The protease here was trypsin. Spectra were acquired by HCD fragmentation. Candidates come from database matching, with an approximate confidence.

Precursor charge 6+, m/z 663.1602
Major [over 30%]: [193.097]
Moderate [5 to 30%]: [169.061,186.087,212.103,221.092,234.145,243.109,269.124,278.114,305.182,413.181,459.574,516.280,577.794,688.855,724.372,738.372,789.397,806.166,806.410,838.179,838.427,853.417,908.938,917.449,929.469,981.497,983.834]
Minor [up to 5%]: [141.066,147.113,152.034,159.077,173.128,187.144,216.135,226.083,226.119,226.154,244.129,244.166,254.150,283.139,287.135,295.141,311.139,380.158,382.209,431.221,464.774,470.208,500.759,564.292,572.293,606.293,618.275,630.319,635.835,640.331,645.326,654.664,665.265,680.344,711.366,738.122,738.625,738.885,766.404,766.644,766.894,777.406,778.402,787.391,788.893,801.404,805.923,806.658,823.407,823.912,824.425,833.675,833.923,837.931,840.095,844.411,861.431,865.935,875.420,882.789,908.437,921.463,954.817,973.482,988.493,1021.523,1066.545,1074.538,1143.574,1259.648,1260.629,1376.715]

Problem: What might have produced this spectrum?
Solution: GYGYGQGAGTLSTDKGESLGIKQEEAPGHRPTTNPNASK
Assignment confidence: firm
Alternative assignments: none found

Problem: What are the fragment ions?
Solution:
193.10 → a2
221.09 → b2
688.86 → y13 2+
278.11 → b3
186.09 → internal GQ
234.15 → y2
516.28 → y5
917.45 → y17 2+
724.37 → y14 2+
853.42 → y16 2+
908.94 → y17-NH3 2+
981.50 → y18 2+
789.40 → y15 2+ isotope
212.10 → internal NP
983.83 → y28 3+
305.18 → y3
243.11 → internal GQG
459.57 → y13 3+
929.47 → y9
147.11 → y1
788.89 → y15 2+
840.10 → y24 3+
882.79 → y25 3+
640.33 → y12 2+
654.66 → y18 3+
665.27 → b7-H2O
226.12 → internal APG
1066.55 → y20 2+
141.07 → internal GT-H2O
630.32 → y6
844.41 → y16-H2O 2+
908.44 → y17-H2O 2+
1376.72 → y13
711.37 → y20 3+
680.34 → y13-NH3 2+
159.08 → internal GT
1259.65 → y24 2+
287.14 → internal GAGT
1021.52 → y29 3+
283.14 → internal PNA
954.82 → y27 3+
244.13 → internal DK
216.14 → y2-H2O

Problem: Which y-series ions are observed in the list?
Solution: y1, y2, y3, y5, y6, y9, y12, y13, y14, y15, y16, y17, y18, y20, y24, y25, y27, y28 and y29.

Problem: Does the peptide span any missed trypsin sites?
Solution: It contains 2, located after K15 and K22.

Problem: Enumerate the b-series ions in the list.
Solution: b2 and b3.

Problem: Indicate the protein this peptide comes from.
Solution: Cysteine and glycine-rich protein 1 (CSRP1, A0A9L0SM87), residues 97 to 135.